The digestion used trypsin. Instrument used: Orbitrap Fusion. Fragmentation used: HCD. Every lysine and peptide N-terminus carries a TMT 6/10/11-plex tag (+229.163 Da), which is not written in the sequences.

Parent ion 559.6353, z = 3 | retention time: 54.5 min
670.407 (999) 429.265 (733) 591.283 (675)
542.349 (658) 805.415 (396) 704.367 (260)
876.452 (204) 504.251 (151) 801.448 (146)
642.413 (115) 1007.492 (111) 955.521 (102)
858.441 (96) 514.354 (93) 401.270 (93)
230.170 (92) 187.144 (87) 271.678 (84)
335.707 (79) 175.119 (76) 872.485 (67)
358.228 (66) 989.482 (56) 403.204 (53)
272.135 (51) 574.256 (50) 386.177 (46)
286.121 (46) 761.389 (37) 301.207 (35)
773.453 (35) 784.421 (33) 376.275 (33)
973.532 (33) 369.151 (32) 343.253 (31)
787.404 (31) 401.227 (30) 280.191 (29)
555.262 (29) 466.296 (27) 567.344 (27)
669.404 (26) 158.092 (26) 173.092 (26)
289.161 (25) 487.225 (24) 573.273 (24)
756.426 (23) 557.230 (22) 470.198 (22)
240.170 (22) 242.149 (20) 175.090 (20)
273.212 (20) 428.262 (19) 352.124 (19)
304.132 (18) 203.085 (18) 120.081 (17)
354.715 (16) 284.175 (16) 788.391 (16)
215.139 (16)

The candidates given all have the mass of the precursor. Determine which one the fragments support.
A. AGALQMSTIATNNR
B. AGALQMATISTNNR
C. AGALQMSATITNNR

Option B: AGALQMATISTNNR. The b and y ions that match come to 12 for A, 17 for B and 12 for C.

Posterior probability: 0.99
Peak annotations:
ion	m/z
y1-NH3	158.092
internal AT	173.092
internal MA-CO	175.090
y1	175.119
internal TI-CO	187.144
internal MA	203.085
internal TI	215.139
tag ion	230.170
internal LQ	242.149
y2-NH3	272.135
a1	273.212
internal MAT-H2O	286.121
y2	289.161
b1	301.207
internal MAT	304.132
b2	358.228
y3-NH3	386.177
a3	401.270
y3	403.204
b3	429.265
y4-NH3	487.225
y4	504.251
a4	514.354
b4	542.349
y5-H2O	573.273
y5-NH3	574.256
y5	591.283
a5	642.413
b5	670.407
y6	704.367
a6	773.453
b6-NH3	784.421
y7-H2O	787.404
y7-NH3	788.391
b6	801.448
y7	805.415
y8-H2O	858.441
b7	872.485
y8	876.452
b8-H2O	955.521
b8	973.532
y9-H2O	989.482
y9	1007.492